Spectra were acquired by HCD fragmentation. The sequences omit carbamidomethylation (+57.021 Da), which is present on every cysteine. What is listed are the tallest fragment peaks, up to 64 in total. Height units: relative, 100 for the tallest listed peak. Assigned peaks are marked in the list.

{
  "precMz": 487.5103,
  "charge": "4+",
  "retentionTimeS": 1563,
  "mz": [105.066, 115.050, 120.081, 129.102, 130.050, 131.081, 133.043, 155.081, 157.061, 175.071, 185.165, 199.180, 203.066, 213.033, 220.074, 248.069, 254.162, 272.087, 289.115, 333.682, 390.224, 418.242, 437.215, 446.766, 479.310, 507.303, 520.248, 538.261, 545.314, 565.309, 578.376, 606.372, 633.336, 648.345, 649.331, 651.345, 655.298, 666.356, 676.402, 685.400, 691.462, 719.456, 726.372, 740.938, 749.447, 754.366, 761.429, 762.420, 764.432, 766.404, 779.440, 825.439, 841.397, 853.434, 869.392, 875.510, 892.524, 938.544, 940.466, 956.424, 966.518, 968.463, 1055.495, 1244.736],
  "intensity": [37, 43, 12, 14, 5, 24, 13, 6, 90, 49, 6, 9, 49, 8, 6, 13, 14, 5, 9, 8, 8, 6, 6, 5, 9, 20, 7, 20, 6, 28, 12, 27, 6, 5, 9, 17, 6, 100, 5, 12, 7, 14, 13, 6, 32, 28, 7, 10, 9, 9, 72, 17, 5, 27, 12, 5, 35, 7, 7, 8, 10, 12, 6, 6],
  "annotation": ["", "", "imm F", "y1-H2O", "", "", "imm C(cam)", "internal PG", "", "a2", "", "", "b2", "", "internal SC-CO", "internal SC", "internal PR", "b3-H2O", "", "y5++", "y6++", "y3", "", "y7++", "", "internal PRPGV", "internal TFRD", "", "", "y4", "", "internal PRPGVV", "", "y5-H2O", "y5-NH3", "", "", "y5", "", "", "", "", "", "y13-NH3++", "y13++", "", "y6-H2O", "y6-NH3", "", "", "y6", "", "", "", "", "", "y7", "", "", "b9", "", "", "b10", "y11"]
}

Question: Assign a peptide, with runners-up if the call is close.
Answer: SDSCPRPGVVLLTFRDK (99%)

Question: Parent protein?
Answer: C-C motif chemokine 22 (CCL22, O00626), residues 57 to 73.

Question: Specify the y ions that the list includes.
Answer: y3, y4, y5, y6, y7, y11 and y13.

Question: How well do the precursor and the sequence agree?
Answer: Referenced to the computed m/z of 487.5084, the error is +4.0 ppm.